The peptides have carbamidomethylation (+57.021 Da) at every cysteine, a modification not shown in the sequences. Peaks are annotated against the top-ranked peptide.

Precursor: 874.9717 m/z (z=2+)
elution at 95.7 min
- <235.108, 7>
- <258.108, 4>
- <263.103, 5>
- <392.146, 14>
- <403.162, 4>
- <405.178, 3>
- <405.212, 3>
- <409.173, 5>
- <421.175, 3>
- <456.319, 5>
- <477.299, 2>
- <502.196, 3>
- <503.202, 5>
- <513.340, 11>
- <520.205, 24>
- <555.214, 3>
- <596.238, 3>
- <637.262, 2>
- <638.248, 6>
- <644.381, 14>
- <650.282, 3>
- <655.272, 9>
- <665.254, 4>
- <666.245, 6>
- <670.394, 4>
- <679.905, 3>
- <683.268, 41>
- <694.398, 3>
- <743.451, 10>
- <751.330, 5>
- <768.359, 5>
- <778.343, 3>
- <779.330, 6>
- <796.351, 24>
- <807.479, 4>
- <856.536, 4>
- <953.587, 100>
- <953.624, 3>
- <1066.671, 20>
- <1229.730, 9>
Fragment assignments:
456.32  y4
513.34  y5
644.38  y6
743.45  y7
856.54  y8
953.59  y9
477.30  y9^2
1066.67  y10
1229.73  y11
263.10  b2
392.15  b3
520.21  b4
683.27  b5
796.35  b6
502.20  b4-H2O
665.25  b5-H2O
666.25  b5-NH3
778.34  b6-H2O
779.33  b6-NH3
235.11  a2
655.27  a5
768.36  a6
258.11  internal EQ
403.16  internal EQY-H2O
405.18  internal FEQ
405.21  internal QYL
421.18  internal EQY
Sequence: DFEQYLPIVMGPVLK (0.99)
Chemical formula: C83H129N17O22S | Error: +4.0 ppm | Intensity explained: 87% | Bonds covered: 10 of 14 | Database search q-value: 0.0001 | Stretches of unproven order: D1-F2, P12-K15

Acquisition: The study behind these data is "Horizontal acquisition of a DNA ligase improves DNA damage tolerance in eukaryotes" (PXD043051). Sampled organism(s): Adineta vaga. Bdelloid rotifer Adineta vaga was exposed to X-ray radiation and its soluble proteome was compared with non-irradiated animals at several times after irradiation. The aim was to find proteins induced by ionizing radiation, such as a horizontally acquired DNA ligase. Sample conditions: material: whole animal soluble protein extract. The proteins were cleaved with trypsin. Analysis was carried out on timsTOF Pro.